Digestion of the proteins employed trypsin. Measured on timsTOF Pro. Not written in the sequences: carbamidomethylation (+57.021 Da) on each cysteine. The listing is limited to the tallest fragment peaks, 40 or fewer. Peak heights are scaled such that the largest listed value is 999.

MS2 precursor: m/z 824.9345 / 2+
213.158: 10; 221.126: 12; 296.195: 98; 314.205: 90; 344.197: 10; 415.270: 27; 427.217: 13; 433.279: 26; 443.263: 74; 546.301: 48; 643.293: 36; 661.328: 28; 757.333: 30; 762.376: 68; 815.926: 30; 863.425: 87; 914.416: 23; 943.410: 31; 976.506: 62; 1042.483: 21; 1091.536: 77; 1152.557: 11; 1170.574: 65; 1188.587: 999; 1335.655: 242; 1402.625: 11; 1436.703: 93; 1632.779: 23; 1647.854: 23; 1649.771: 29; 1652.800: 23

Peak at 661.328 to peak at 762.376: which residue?
The gap equals 101.048 and corresponds to threonine (T), which has a residue mass of 101.048.

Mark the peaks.
546.30 y4; 661.33 y5; 762.38 y6; 863.43 y7; 976.51 y8; 1091.54 y9; 1188.59 y10; 1335.66 y11; 1436.70 y12; 213.16 b2; 314.21 b3; 1170.57 y10-18; 296.20 b3-18; 443.26 b4-18; 815.93 prec-18^2+; 427.22 int. PDLT; 643.29 int. PDLTTD

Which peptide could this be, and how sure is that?
* VITFPDLTTDNWVK (0.99)

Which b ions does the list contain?
b2 and b3.

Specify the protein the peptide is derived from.
Pentraxin family member (A0A8C1VRG0, Cyprinus carpio), residues 32 to 45 (not unique: other genes encoding it, 2).

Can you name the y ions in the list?
y4, y5, y6, y7, y8, y9, y10, y11 and y12.

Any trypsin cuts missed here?
No missed cleavages.